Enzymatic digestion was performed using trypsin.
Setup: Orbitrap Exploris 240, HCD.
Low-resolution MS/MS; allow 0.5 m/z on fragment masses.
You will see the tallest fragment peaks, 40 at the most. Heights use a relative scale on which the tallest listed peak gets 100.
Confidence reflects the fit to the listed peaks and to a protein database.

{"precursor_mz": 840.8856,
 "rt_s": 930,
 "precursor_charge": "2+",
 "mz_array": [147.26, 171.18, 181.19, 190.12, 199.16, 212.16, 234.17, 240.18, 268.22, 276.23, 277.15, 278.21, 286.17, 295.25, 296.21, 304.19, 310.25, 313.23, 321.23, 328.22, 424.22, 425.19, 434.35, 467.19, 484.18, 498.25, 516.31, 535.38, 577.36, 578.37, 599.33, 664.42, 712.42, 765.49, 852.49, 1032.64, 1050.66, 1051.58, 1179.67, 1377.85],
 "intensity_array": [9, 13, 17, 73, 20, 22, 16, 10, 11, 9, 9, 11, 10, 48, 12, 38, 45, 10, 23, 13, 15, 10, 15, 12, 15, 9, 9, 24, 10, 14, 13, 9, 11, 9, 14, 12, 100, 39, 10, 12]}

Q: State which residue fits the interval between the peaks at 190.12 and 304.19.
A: The step is 114.07; asparagine (N) has residue mass 114.04 and matches it.

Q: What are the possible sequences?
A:
1. (ac)-M(ox)NPTEPTSTETLSSK - high

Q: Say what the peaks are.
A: 147.26 y1 | 234.17 y2 | 321.23 y3 | 434.35 y4 | 535.38 y5 | 664.42 y6 | 765.49 y7 | 852.49 y8 | 1050.66 y10 | 1179.67 y11 | 1377.85 y13 | 190.12 b1 | 304.19 b2 | 1032.64 y10-H2O | 286.17 b2-H2O | 484.18 b4-H2O | 276.23 a2 | 1051.58 y10 isotope

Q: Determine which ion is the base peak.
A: m/z 1050.66, ion y10, the last 10 residues (PTSTETLSSK), charge 1+.

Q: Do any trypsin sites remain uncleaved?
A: None were missed.

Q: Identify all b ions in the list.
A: b1 and b2.

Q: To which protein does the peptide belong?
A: Cyclin-Q (412342, A0A7M7G954), residues 1 to 15.